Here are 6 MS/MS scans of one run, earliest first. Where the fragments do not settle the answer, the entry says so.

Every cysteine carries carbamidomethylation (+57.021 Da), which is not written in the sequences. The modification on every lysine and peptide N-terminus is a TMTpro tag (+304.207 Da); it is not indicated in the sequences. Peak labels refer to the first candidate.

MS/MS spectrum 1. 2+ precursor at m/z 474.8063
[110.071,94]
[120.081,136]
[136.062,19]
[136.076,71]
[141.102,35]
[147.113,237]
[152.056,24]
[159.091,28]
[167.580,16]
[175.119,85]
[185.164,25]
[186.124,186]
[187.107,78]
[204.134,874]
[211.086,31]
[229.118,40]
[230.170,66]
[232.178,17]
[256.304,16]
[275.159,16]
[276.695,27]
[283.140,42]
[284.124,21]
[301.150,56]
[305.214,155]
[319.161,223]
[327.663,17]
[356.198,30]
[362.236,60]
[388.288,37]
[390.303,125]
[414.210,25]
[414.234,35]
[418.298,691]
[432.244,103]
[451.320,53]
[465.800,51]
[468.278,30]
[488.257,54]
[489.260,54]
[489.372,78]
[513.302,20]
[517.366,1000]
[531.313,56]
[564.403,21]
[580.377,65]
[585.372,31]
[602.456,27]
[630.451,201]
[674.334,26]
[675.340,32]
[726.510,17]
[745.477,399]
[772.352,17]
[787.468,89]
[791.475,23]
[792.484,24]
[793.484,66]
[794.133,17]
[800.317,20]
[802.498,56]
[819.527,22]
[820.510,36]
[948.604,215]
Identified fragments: nothing assigned
Putative IDs: not identified

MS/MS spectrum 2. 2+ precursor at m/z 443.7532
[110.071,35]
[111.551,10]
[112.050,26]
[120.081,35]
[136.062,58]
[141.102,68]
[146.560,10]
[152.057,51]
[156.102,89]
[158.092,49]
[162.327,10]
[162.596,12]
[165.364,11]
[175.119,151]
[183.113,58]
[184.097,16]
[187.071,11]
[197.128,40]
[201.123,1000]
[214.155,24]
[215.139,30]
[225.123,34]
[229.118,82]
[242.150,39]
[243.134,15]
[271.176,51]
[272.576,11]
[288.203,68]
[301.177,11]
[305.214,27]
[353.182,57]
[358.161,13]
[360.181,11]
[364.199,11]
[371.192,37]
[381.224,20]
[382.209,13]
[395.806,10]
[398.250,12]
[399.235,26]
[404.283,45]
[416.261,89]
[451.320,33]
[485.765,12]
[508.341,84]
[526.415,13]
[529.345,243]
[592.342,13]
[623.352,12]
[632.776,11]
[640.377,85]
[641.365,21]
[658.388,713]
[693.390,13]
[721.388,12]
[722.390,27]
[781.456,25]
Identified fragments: nothing assigned
Putative IDs: unidentified

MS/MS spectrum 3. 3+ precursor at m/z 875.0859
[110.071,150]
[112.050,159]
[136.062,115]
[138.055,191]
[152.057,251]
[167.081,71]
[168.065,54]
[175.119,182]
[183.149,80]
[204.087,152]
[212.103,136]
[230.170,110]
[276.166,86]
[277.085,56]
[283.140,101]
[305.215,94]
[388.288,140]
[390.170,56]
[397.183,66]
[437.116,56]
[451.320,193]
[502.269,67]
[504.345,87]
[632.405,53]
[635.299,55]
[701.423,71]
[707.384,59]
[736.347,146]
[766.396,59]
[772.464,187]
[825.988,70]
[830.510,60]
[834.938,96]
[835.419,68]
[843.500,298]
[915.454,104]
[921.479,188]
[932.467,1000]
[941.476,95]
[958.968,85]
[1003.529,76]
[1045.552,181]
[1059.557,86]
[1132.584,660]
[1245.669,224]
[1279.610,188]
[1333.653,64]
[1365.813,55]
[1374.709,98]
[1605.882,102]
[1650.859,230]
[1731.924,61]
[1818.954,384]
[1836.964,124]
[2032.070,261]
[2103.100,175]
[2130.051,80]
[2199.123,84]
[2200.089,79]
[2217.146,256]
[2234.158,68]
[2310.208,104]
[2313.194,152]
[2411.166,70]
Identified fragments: nothing assigned
Putative IDs: none found

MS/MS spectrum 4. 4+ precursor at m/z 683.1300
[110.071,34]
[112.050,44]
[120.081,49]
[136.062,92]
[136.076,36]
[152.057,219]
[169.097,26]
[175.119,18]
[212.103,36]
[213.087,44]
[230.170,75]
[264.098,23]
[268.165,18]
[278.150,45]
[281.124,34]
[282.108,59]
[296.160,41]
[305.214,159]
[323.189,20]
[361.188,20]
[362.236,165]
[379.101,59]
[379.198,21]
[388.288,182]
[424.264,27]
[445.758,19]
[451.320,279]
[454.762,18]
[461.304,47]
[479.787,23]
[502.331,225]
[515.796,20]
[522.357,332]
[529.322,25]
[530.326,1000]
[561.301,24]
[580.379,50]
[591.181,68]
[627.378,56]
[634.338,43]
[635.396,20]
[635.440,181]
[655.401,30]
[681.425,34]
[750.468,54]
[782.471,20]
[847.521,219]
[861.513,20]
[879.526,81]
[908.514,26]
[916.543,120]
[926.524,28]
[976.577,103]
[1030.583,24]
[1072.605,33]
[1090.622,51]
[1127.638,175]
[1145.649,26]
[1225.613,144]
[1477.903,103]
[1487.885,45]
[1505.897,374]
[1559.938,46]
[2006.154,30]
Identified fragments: nothing assigned
Putative IDs: none found

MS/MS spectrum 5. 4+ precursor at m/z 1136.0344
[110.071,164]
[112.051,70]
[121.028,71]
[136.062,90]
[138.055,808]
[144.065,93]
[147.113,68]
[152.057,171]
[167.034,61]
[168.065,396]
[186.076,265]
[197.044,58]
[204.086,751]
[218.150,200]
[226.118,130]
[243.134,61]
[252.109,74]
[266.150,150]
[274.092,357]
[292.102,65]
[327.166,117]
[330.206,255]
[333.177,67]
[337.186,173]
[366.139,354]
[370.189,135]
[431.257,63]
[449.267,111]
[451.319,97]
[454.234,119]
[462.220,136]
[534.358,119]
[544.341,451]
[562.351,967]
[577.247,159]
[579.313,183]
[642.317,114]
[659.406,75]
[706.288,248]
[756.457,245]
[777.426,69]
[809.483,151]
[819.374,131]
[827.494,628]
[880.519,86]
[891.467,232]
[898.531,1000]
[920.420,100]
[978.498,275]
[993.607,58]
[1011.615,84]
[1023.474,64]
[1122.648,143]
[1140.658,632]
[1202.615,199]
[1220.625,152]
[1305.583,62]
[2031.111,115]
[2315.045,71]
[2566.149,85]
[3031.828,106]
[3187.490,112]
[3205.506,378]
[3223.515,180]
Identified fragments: nothing assigned
Putative IDs: none found

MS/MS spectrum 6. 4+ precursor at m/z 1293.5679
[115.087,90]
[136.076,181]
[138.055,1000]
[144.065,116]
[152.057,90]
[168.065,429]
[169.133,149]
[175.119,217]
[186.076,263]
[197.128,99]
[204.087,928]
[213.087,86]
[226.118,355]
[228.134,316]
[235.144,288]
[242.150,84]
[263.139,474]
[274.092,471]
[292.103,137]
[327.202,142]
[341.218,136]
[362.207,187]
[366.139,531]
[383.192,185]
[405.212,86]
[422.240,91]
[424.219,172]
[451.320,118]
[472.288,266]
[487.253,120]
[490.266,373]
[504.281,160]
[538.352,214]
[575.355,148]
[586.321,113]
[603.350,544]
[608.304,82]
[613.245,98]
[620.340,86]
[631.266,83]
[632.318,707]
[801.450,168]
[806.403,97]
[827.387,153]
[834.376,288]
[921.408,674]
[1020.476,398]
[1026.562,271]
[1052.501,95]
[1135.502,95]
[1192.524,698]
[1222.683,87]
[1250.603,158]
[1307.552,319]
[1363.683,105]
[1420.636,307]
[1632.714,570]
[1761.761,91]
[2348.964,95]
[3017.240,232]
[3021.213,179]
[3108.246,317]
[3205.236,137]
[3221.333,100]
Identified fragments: nothing assigned
Putative IDs: not identified

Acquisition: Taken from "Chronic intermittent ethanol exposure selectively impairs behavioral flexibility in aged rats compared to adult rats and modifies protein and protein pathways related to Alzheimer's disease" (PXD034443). The analysed material came from Rattus norvegicus. Recorded for this sample: material: hippocampus; time: young adult (8 weeks old at start); extract: phosphopeptide enrichment; tmt mix: ethanol gavage and water gavage rats; fraction: 10. Digestion of the proteins employed trypsin. The experiment used Q Exactive HF as its mass spectrometer.